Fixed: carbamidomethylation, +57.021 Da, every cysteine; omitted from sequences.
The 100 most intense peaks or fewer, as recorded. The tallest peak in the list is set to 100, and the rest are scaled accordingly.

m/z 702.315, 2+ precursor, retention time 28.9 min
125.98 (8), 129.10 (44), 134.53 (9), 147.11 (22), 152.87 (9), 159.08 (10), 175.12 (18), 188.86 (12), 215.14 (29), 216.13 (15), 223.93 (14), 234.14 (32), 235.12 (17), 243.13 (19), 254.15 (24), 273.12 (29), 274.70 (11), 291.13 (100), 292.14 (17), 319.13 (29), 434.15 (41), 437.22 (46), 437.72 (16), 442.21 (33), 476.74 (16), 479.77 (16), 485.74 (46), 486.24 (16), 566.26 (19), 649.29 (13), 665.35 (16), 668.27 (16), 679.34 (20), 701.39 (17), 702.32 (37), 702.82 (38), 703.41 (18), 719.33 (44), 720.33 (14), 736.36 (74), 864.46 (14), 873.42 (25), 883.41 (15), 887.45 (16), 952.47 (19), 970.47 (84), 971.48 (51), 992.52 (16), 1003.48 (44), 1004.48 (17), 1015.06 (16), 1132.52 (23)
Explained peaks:
  129.10 y1-H2O
  147.11 y1
  159.08 AS internal
  216.13 y2-H2O
  234.14 y2
  235.12 PH internal
  291.13 a2
  292.14 PHG internal
  319.13 b2
  434.15 b3
  437.22 y8++
  437.72 y8++ isotope
  476.74 y9-H2O++
  485.74 y9++
  486.24 y9++ isotope
  566.26 y5
  668.27 b5
  679.34 y6
  702.32 p++
  702.82 p++ isotope
  736.36 y7
  873.42 y8
  952.47 y9-H2O
  970.47 y9
  971.48 y9 isotope
Best candidate: [Delta:H(2)C(2)]-EYDPHGICTASK
Match confidence: very likely, 90%
Modified residues: an acetaldehyde adduct on the N-terminus; Calculated monoisotopic mass: 1402.6187 Da; Share of listed intensity explained: 62%; Bonds covered: 8 of 11; Organism: Flavobacterium johnsoniae; Neutral mass: 1402.615 Da

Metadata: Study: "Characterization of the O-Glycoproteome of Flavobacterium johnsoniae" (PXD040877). The origin of the sample is Flavobacterium johnsoniae UW101. The digest was prepared with trypsin. The measurements were made on Orbitrap Fusion Lumos.